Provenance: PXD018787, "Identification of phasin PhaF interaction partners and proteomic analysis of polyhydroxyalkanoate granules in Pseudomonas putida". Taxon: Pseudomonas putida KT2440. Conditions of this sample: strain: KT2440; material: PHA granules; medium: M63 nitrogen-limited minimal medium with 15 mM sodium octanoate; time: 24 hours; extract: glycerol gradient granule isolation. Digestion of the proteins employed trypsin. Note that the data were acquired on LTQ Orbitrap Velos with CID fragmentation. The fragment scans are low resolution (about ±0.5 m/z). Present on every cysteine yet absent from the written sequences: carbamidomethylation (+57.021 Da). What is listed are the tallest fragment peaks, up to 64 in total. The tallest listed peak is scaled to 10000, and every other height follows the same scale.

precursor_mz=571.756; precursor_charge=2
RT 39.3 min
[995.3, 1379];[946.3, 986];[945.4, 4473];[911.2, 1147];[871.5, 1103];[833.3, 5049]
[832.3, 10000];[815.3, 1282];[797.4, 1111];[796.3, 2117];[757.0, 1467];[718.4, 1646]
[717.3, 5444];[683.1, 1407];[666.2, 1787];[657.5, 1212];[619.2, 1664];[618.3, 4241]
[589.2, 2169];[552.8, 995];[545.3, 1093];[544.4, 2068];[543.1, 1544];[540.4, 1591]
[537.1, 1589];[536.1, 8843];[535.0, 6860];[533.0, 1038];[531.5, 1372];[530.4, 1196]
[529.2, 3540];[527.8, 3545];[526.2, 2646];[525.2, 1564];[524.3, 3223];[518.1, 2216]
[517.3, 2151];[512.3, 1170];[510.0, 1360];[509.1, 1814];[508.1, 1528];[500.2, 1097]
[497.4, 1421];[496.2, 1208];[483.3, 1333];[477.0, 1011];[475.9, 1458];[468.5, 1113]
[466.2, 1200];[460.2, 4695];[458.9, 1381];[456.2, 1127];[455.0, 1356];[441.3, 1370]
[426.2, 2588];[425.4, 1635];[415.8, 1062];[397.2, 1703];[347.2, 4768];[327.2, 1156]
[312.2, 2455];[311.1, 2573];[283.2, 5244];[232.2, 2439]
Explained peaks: 232.2 y2, 283.2 a2, 311.1 b2, 347.2 y3, 426.2 b3, 460.2 y4, 589.2 y5, 666.2 b5-NH3, 717.3 y6, 718.4 y6 isotope, 796.3 b6, 797.4 b6 isotope, 815.3 y7-NH3, 832.3 y7, 833.3 y7 isotope, 995.3 y8
Candidates:
- FYDQELN[Deamidated]GR [99%]
Monoisotopic mass: 1141.5040 Da | Explained intensity: 37% | Backbone bonds with an ion: 7 of 8 | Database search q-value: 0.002 | Protein: Diguanylate cyclase (PP_4959, Q88D68) | Location: 438-446 | Species: Pseudomonas putida | Neutral mass: 1141.497 Da